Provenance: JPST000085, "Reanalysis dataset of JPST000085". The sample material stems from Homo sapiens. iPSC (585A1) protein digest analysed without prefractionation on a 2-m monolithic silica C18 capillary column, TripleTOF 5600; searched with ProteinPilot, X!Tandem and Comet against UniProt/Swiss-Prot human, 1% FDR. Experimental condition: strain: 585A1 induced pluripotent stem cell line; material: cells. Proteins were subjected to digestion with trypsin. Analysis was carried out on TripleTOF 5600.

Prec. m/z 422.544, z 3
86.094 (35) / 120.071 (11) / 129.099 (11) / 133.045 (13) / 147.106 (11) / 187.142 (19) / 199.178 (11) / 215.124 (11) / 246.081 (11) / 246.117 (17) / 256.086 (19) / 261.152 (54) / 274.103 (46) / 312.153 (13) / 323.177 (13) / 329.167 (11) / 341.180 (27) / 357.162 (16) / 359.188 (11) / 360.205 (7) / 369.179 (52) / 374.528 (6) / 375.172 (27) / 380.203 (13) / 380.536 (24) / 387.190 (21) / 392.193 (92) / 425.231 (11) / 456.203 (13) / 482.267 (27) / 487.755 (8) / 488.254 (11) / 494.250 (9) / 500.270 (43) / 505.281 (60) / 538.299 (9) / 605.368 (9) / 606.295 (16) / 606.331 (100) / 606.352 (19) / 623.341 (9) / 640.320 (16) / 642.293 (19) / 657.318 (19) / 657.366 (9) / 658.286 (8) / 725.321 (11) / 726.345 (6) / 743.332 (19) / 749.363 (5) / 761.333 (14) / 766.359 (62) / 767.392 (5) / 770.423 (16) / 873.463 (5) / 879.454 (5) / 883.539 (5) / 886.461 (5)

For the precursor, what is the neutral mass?
Result 1264.610 Da; calc: (m/z − 1.00728) × 3.

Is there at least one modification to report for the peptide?
The answer is yes: carbamidomethylation on C6.

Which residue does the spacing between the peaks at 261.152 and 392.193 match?
Measured gap 131.041 versus residue mass 131.040: a match to methionine (M).

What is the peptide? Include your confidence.
#1 DGTILC[Carbamidomethyl]TLMNK - 0.99

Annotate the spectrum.
imm. L/I 86.094
y2 261.152
b3 274.103
b4-H2O 369.179
y3-NH3 375.172
b4 387.190
y3 392.193
b5-H2O 482.267
y8-H2O²⁺ 487.755
y4-NH3 488.254
b5 500.270
y4 505.281
y5 606.331
b6-H2O 642.293
b7-H2O 743.332
y6 766.359
y7 879.454

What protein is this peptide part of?
Calponin-2 (CNN2, Q99439), residues 56 to 66.